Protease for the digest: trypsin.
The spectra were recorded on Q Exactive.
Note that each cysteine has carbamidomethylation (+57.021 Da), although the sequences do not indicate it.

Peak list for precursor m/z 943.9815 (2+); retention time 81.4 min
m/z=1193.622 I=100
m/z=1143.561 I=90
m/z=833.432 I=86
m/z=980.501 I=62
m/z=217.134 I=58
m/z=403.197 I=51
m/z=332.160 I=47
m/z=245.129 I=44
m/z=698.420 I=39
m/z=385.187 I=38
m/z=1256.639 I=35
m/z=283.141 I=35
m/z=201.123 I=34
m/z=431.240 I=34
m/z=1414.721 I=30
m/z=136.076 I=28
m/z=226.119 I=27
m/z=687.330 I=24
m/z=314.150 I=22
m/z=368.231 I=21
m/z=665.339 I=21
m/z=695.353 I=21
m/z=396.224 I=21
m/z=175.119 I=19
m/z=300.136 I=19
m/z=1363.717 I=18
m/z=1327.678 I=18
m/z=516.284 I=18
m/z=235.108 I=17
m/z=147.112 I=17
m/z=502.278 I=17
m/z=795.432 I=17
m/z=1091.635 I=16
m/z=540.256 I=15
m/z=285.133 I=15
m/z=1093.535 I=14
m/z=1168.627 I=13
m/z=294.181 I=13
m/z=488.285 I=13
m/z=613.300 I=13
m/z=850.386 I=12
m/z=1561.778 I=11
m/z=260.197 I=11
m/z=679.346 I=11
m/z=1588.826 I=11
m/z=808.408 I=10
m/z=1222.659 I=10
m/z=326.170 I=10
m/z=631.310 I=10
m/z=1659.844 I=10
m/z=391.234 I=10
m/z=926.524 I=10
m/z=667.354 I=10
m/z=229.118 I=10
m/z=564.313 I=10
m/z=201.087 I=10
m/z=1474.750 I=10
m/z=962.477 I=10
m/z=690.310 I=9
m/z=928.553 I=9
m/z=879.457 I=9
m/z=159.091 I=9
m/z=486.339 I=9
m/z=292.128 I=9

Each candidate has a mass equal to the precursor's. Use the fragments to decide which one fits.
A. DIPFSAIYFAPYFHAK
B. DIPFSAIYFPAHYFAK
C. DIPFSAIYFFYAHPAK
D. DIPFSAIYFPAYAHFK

Which one? D, DIPFSAIYFPAYAHFK.

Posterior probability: 0.99
Annotated peaks: Imm-Y 136.076, y(1) 147.112, a(2) 201.123, b(2) 229.118, y(2) 294.181, int PFS-H2O 314.150, b(3) 326.170, int PFS 332.160, int PFSA 403.197, y(3) 431.240, y(4) 502.278, int PFSAI 516.284, int PAYAH 540.256, b(6)-H2O 613.300, b(6) 631.310, y(5) 665.339, int PFSAIY 679.346, y(7) 833.432, y(8) 980.501, y(9) 1143.561, y(10) 1256.639, y(11) 1327.678, y(12) 1414.721, y(13) 1561.778